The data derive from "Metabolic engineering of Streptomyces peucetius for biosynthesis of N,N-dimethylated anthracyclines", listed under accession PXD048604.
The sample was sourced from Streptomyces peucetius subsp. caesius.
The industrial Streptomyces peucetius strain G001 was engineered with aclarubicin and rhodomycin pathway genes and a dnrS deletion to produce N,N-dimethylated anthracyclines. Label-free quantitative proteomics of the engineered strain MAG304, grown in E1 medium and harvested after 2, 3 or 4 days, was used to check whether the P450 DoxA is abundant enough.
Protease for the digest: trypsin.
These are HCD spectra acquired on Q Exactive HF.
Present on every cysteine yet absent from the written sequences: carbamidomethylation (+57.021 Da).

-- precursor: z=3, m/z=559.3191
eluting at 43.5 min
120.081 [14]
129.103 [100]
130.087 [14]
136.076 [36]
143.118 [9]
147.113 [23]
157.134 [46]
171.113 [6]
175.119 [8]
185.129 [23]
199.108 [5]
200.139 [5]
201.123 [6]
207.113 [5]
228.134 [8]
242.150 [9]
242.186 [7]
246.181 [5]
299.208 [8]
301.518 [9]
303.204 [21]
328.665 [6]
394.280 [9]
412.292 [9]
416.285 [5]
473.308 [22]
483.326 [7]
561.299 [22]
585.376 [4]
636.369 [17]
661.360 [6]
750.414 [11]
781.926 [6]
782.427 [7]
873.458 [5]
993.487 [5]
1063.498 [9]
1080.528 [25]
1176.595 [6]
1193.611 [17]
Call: LAGLKLSNENYGIGVK
Confidence in the match: 99%
Mods: none
Calculated monoisotopic mass: 1674.9305 Da
Precursor mass error: +3.0 ppm
Share of listed intensity explained: 84%
Cleavages seen: 14 of 15
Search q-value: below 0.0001
Precursor neutral mass: 1674.935 Da
Identified fragments: y1-H2O 129.10; a2 157.13; imm(Y) 136.08; y10 1080.53; y1 147.11; b2 185.13; y5 473.31; y3 303.20; y6 636.37; y11 1193.61; y1-NH3 130.09; y7 750.41; int. GLKL 412.29; y10-NH3 1063.50; b3 242.15; int. GL-CO 143.12; int. GIG 228.13; int. GLK 299.21; int. LK 242.19; b5 483.33; y15(2+) isotope 782.43; y11-NH3 1176.60; int. LS 201.12; y12(2+) 661.36; y15(2+) 781.93; int. GL 171.11; y4 416.29; y9 993.49; y2 246.18